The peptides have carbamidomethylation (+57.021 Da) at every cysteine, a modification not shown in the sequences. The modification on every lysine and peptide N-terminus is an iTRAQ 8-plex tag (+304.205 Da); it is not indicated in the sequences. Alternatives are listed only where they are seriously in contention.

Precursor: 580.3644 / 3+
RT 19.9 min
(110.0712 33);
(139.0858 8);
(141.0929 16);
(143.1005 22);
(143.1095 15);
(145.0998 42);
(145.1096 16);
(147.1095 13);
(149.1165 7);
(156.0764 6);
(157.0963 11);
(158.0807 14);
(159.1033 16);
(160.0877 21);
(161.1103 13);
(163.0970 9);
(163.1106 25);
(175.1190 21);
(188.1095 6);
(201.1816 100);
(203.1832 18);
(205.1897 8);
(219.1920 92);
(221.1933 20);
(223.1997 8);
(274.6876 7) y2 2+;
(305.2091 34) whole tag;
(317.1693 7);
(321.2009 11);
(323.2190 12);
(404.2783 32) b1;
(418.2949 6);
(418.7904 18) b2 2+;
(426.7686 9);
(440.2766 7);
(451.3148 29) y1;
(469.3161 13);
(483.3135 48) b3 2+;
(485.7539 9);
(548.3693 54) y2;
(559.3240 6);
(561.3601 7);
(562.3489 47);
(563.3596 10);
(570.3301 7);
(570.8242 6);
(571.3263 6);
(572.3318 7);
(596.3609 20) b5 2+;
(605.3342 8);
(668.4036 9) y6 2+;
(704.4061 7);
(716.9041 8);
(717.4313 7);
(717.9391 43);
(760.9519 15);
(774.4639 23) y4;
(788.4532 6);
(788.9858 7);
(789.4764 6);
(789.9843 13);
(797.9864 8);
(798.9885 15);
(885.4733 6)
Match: VKEPEPK
Match confidence: 0.95
Modifications: only the fixed ones
Elemental formula: C58[13C]21H135N18[15N]3O21
Calculated monoisotopic mass: 1738.0757 Da
Precursor mass error: -2.5 ppm
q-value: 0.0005
Taxon: Penaeus vannamei
Precursor neutral mass: 1738.071 Da

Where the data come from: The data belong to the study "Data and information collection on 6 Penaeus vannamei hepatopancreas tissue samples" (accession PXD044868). Sample from Penaeus vannamei. Digest: trypsin. Source instrument: Q Exactive HF.